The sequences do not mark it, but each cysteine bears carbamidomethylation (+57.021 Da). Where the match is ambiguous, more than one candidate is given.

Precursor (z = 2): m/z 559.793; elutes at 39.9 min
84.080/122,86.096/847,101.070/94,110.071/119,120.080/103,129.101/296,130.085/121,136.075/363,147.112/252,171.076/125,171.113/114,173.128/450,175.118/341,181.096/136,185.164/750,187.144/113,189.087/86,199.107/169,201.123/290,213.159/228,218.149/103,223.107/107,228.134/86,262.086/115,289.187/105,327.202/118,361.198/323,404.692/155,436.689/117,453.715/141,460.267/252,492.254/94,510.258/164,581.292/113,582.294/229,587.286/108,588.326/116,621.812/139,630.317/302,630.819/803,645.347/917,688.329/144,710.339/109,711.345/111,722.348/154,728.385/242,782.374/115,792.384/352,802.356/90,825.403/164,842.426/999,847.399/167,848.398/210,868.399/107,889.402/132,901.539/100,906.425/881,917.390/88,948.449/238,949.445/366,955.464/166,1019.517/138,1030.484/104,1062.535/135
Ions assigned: 175.12 (y1); 361.20 (y2); 460.27 (y3); 588.33 (y4); 645.35 (y5); 792.38 (y6); 906.43 (y7); 453.72 (y7²⁺); 1019.52 (y8); 510.26 (y8²⁺); 213.16 (b2); 327.20 (b3); 728.39 (y6-CH4SO); 842.43 (y7-CH4SO); 889.40 (y7-NH3); 185.16 (a2); 86.10 (L/I immonium); 101.07 (Q immonium)
First choice: VLNM[+15.9949]GQVWR 0.99
PTMs: oxidation on M4
Chemical formula: C49H79N15O13S
Theoretical neutral mass: 1117.5702 Da
Share of listed intensity explained: 47%
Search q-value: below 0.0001
Organism: Toxoplasma gondii
Order taken from the database: none

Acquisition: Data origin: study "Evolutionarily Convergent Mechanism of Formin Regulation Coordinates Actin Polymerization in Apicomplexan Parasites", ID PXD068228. Sample source (organism): Toxoplasma gondii ME49. Experimental condition: strain: ME49; extract: in-gel tryptic digest. The protein sample was treated with trypsin for digestion. Spectrometer: Orbitrap Eclipse.